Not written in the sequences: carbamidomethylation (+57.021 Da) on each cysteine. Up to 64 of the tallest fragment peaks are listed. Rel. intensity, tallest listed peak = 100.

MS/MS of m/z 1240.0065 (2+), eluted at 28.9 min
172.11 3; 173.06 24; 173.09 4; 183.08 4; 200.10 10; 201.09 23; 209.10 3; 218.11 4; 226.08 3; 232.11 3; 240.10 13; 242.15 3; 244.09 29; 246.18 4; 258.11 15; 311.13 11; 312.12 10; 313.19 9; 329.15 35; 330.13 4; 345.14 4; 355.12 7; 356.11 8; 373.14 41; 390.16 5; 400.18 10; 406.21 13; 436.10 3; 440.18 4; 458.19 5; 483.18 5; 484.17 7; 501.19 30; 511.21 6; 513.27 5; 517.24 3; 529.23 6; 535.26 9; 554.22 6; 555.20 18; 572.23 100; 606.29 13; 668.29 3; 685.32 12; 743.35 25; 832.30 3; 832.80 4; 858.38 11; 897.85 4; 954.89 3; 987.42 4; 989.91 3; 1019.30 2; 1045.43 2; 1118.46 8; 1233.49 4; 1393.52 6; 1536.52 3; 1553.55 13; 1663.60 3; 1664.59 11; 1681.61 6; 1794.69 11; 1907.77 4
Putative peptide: [Carbamyl]-EAEQALLQCCDMEDHAECVK
Reliability: 90%
Other contenders: none
Chemical formula: C97H155N29O39S4
Annotated peaks: 246.18 (y2); 406.21 (y3); 535.26 (y4); 606.29 (y5); 743.35 (y6); 858.38 (y7); 987.42 (y8); 1118.46 (y9); 1233.49 (y10); 1393.52 (y11); 1553.55 (y12); 1681.61 (y13); 1794.69 (y14); 897.85 (y14 2+); 1907.77 (y15); 989.91 (y16 2+); 173.06 (b1); 244.09 (b2); 373.14 (b3); 501.19 (b4); 572.23 (b5); 685.32 (b6); 517.24 (y4-H2O); 1536.52 (y12-NH3); 1663.60 (y13-H2O); 1664.59 (y13-NH3); 832.30 (y13-H2O 2+); 832.80 (y13-NH3 2+); 1045.43 (y17-NH3 2+); 226.08 (b2-H2O); 355.12 (b3-H2O); 483.18 (b4-H2O); 484.17 (b4-NH3); 554.22 (b5-H2O); 555.20 (b5-NH3); 668.29 (b6-NH3); 345.14 (a3); 172.11 (internal QA-CO); 173.09 (internal AE-CO); 183.08 (internal AE-H2O); 200.10 (internal QA); 201.09 (internal AE); 209.10 (internal HA); 240.10 (internal EQ-H2O); 242.15 (internal LQ); 258.11 (internal EQ); 311.13 (internal AEQ-H2O); 313.19 (internal QAL); 329.15 (internal AEQ); 400.18 (internal AEQA); 436.10 (internal CCD)

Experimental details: The sample was digested using trypsin. These are HCD spectra acquired on Q Exactive.